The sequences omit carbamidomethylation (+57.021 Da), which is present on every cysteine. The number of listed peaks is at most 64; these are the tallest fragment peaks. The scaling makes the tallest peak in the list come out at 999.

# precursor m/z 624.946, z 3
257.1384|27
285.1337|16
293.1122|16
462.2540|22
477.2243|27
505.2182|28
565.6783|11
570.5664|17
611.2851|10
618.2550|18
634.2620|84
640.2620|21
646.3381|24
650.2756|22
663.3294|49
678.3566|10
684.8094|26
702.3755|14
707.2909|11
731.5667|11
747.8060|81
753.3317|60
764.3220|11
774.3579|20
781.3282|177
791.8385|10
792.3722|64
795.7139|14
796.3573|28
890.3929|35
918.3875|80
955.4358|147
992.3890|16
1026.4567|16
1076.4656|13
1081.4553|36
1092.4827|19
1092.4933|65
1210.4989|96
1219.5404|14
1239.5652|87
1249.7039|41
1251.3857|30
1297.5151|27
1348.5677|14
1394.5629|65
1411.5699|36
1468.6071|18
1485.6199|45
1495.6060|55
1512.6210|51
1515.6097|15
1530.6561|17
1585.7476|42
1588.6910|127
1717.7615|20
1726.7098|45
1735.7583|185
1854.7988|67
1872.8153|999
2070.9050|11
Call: HFGYEFHYESNTVDK
Posterior probability: 99%
Also possible: nothing close
PTMs: none | Theoretical neutral mass: 1871.8115 Da | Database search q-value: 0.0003 | Source protein: tRNA (carboxymethyluridine(34)-5-O)-methyltransferase ALKBH8 (Alkbh8, Q80Y20) | Protein positions: 178-192 | Order not shown by the fragments: G3-Y4, V13-D14
Peak identities: 462.2540 [y4] | 663.3294 [y6] | 792.3722 [y7] | 955.4358 [y8] | 1092.4933 [y9] | 1239.5652 [y10] | 684.8094 [y11++] | 1588.6910 [y13] | 1735.7583 [y14] | 285.1337 [b2] | 505.2182 [b4] | 634.2620 [b5] | 781.3282 [b6] | 918.3875 [b7] | 1081.4553 [b8] | 1210.4989 [b9] | 1297.5151 [b10] | 1411.5699 [b11] | 1512.6210 [b12] | 1726.7098 [b14] | 774.3579 [y7-H2O] | 611.2851 [y10-H2O++] | 1717.7615 [y14-H2O] | 640.2620 [b10-H2O++] | 747.8060 [b12-H2O++] | 257.1384 [a2] | 477.2243 [a4] | 753.3317 [a6] | 890.3929 [a7] | 1872.8153 [prec] | 293.1122 [YE internal]

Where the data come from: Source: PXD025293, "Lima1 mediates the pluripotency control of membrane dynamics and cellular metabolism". The sample under study is from Mus musculus. Peptides were generated by digestion with trypsin. Instrument of acquisition: timsTOF Pro. The peak lists were processed by MaxQuant, which moves fragments of known charge to their 1+ m/z.